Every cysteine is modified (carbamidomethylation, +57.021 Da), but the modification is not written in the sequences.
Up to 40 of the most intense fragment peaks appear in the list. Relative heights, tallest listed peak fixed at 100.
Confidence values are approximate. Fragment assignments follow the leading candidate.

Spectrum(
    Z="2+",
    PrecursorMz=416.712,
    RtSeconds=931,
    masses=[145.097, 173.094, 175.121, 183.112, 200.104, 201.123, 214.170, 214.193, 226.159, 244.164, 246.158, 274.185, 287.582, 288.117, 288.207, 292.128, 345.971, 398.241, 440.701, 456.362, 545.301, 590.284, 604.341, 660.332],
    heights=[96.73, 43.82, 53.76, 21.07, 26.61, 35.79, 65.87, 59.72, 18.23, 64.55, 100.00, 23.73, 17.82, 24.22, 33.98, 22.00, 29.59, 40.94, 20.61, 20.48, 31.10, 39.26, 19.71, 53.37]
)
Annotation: a2 = 145.10, b2 = 173.09, y1 = 175.12, y2 = 246.16, b3 = 288.12, y5 = 545.30, y6 = 660.33
Matches:
  TADLADAR: confident
Mods: none | Formula: C33H57N11O14 | Calculated mass: 831.4086 Da | Intensity explained: 42% | Protein's organism: Mycobacterium tuberculosis | Residues whose order the peaks leave open: T1-A2, L4-D6

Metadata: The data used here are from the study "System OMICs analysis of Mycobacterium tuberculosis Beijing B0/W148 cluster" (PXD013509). Species of origin: Mycobacterium tuberculosis. Experimental condition: material: cells; medium: Middlebrook 7H9 with OADC; extract: whole-cell lysate, in-gel trypsin digest. Digestion protease: trypsin. Instrument for these spectra: Q Exactive.